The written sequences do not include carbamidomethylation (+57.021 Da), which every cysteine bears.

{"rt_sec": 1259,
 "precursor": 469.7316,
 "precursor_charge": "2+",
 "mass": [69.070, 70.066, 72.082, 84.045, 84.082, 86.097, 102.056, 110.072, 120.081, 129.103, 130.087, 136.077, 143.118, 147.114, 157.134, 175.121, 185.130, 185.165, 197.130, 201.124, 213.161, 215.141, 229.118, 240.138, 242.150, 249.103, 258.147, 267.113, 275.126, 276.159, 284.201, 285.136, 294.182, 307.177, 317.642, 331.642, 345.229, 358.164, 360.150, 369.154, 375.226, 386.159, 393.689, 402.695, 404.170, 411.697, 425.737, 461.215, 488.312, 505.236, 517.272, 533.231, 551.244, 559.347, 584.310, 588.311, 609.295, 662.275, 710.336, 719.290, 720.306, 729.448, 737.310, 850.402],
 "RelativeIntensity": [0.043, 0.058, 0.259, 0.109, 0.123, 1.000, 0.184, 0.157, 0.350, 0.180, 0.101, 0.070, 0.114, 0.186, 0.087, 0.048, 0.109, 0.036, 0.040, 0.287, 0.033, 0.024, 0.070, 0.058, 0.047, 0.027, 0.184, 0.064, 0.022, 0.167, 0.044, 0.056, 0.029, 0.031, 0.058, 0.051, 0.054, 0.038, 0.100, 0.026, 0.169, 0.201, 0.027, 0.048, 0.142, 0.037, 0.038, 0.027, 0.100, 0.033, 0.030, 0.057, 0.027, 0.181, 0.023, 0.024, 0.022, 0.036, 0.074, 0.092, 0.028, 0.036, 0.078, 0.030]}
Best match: DITDEAFK
Estimated probability: 95%
Runners-up: none close
Modified residues: none | Elemental formula: C41H63N9O16 | Precursor mass error: +10.0 ppm | Backbone bonds with an ion: 4 of 7 | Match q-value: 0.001 | From protein: Formimidoyltransferase-cyclodeaminase (FTCD, O95954) | Observed mass: 937.449 Da | Residues the ladder does not order: D1-I2, D4-A6
Peak annotations: imm L/I at 86.097, imm F at 120.081, a2 at 201.124, y1 at 147.114, imm E at 102.056, y1-H2O at 129.103, imm K-NH3 at 84.082, imm E-H2O at 84.045, y1-NH3 at 130.087, y6 at 710.336, b2 at 229.118, y2 at 294.182, precursor-NH3 2+ at 461.215, y5 at 609.295
Probable co-eluting peptide: EHHFEGIALVEK (3+), giving y3 at 375.226, b3 at 404.170, y4 at 488.312, y5 at 559.347, y7 at 729.448

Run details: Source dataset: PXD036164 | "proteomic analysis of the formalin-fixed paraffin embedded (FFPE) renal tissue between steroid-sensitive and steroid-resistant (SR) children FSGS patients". Sample origin: Homo sapiens. Sample details: material: kidney biopsy, formalin-fixed paraffin-embedded; clinical group: focal segmental glomerulosclerosis (children). Digestion enzyme: trypsin. Data were collected with HCD fragmentation on Q Exactive HF.